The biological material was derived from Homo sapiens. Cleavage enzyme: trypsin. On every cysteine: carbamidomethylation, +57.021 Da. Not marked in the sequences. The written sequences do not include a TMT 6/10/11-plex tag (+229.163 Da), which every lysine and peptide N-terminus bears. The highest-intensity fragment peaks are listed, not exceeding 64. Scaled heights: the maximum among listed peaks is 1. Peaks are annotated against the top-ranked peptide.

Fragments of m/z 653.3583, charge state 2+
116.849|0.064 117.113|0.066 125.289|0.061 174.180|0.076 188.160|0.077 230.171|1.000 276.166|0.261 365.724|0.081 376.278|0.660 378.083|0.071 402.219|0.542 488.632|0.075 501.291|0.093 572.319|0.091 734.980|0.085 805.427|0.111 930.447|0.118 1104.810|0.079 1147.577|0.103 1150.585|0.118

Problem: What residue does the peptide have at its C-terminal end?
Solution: Lysine, i.e. K.

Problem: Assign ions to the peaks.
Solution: cleaved tag at 230.171 | y1 at 376.278 | b2 at 402.219 | b3 at 501.291 | b4 at 572.319 | y5 at 805.427 | b7 at 930.447

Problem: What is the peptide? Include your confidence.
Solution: GDVANEDK, 95%

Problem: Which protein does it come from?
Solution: Multiple PDZ domain protein (MPDZ, O75970), residues 25 to 32.

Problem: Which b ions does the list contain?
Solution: b2, b3, b4 and b7.

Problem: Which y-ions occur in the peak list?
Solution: y1 and y5.

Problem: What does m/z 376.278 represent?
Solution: m/z 376.278 is assigned as y1, that is, the last residue (K), charge 1+.